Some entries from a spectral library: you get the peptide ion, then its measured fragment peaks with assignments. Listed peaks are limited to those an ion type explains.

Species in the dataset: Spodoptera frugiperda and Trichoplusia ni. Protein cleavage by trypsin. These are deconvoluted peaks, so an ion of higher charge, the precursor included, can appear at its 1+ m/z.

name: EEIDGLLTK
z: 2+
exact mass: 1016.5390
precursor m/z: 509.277
646.377|100 (y6),248.161|83 (y2),286.140|76 (IDG internal),129.102|68 (y1-H2O),147.113|67 (y1),531.352|61 (y5),231.097|55 (a2),361.244|46 (y3),241.082|40 (b2-H2O),130.086|38 (y1-NH3),
759.463|31 (y7),259.092|27 (b2),399.225|22 (IDGL internal),230.150|20 (y2-H2O),628.366|17 (y6-H2O),371.233|13 (y7-H2O++),500.274|12 (precursor-H2O++),474.330|7 (y4),526.212|7 (b5-H2O),354.166|7 (b3-H2O)
$$$$
Match confidence: near certain

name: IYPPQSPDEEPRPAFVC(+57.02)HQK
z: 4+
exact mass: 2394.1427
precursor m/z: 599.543
136.076|100 (imm(Y)),1239.641|89 (y10),249.160|67 (a2),110.072|47 (imm(H)),2119.002|45 (y18),1709.805|40 (y14),120.081|38 (imm(F)),2021.952|33 (y17),572.261|32 (y4),226.119|32 (PQ internal),
129.102|31 (y1-H2O),1796.837|28 (y15),258.145|23 (y2-NH3),622.282|22 (PPQSPD internal),1497.726|21 (y12),410.204|21 (PPQS internal),277.155|20 (b2),313.151|17 (PQS internal),1222.611|16 (y10-NH3),1612.753|16 (y13),
412.231|16 (y3),147.113|15 (y1),257.161|14 (y2-H2O),275.172|14 (y2),298.097|14 (C(+57.02)H internal),671.330|13 (y5),1907.879|13 (y16-NH3),1479.716|12 (y12-H2O),133.043|11 (imm(C(cam))),323.171|11 (PPQ internal),
2004.925|11 (y17-NH3),130.086|10 (y1-NH3),198.124|10 (PQ-CO internal),213.087|10 (PD internal),1368.676|9 (y11),195.113|7 (PP internal),1692.791|7 (y14-NH3),426.153|6 (C(+57.02)HQ internal),525.229|6 (PQSPD internal),1906.885|6 (y16-H2O),
569.319|5 (PRPAF internal),216.098|4 (QS internal),342.131|4 (PDE internal)
$$$$
Match confidence: near certain

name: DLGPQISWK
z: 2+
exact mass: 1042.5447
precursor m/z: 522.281
201.124|100 (a2),147.113|31 (y1),129.102|29 (y1-H2O),815.442|19 (y7),130.087|19 (y1-NH3),420.225|17 (y3),229.118|14 (b2),533.309|11 (y4),758.421|11 (y6),333.192|7 (y2),
283.142|7 (GPQ internal),159.092|7 (imm(W)),661.368|5 (y5),644.344|5 (y5-NH3),322.183|4 (y5-H2O++)
$$$$
Match confidence: near certain

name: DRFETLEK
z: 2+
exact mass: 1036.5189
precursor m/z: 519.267
130.086|100 (y1-NH3),129.102|99 (y1-H2O),649.294|93 (b5),147.113|89 (y1),734.382|73 (a6),258.145|65 (y2-H2O),762.377|62 (b6),863.425|59 (a7),891.420|54 (b7),1037.527|53 (precursor),
548.246|40 (b4),631.280|39 (b5-H2O),255.109|24 (b2-NH3),276.155|24 (y2),922.500|19 (y7),621.299|15 (a5),272.135|13 (b2),744.364|11 (b6-H2O),120.081|7 (imm(F)),402.176|7 (b3-NH3),
215.139|7 (TL internal),766.399|6 (y6),534.267|6 (RFET internal),490.292|6 (y4),419.203|5 (b3),389.240|5 (y3),277.119|5 (FE internal),187.144|5 (TL-CO internal),531.219|4 (b4-NH3),378.164|4 (FET internal),
360.155|3 (FET-H2O internal),243.133|3 (LE internal),433.217|3 (RFE internal),874.400|3 (b7-NH3),391.209|3 (a3),873.410|2 (b7-H2O),112.087|2 (imm(R-NH3)),249.122|2 (FE-CO internal),453.245|2 (y7-NH3++)
$$$$
Match confidence: near certain